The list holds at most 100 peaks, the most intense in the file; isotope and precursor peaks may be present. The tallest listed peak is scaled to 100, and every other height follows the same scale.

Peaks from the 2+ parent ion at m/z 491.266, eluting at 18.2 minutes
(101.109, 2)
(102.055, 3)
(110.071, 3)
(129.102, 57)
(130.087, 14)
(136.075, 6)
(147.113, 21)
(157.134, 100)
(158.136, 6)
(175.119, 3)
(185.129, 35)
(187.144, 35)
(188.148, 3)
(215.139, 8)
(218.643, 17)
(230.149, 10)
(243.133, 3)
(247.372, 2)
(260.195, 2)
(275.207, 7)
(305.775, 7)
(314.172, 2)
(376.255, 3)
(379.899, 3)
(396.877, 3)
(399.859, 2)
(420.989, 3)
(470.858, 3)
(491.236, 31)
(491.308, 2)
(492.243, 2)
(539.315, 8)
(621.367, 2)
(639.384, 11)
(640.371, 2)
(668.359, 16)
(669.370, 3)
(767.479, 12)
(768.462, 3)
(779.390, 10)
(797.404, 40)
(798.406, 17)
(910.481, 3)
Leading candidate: ALEEYTKK - 99%
Molecular formula: C44H72N10O15
Calculated monoisotopic mass: 980.5179 Da
Explained intensity: 71%
Backbone bonds with an ion: 7 of 7
Protein match: Apolipoprotein A-I (APOA1, P02647)
Organism: Homo sapiens
Cleavage: one end was not made by the enzyme
Stretches of unproven order: none
Peaks accounted for:
ion	m/z
y_1	147.113
y_2	275.207
y_3	376.255
y_4	539.315
y_5	668.359
y_6	797.404
y_7	910.481
b_2	185.129
b_3	314.172
y_1-H2O	129.102
y_1-NH3	130.087
y_6-H2O	779.390
a_2	157.134
int(LE-CO)	215.139
int(TK)	230.149
int(LE)	243.133
imm K	101.109
imm E	102.055
imm Y	136.075
a_2 isotope	158.136
y_6 isotope	798.406

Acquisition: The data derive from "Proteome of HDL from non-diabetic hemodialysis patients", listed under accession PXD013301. The sample derives from Homo sapiens. Recorded for this sample: material: HDL from plasma; clinical group: hemodialysis, non-diabetic. Digestion of the proteins employed trypsin. Spectrometer: Q Exactive.